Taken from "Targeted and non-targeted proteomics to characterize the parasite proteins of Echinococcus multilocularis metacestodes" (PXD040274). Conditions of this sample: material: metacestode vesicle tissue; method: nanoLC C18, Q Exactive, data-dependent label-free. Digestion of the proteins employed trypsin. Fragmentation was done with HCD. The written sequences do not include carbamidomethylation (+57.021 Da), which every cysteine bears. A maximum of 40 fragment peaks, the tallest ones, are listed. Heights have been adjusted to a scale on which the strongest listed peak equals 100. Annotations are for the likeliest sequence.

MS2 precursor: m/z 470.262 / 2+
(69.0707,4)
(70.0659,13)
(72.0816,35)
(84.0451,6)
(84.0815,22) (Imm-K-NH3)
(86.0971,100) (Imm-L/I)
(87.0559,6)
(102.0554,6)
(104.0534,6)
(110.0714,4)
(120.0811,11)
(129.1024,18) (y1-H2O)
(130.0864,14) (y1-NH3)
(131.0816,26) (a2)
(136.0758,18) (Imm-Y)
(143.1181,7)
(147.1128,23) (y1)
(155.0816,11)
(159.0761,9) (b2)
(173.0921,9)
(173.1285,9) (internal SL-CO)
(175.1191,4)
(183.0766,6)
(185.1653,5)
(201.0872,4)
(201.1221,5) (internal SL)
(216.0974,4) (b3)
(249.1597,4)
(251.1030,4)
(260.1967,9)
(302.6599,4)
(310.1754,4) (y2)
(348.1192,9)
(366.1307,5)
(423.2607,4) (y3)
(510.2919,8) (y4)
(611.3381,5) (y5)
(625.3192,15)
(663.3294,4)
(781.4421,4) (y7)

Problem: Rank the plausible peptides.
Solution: SAGITSLYK, 0.99

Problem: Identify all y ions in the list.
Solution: y1, y2, y3, y4, y5 and y7.

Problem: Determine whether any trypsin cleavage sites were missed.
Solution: No missed cleavages.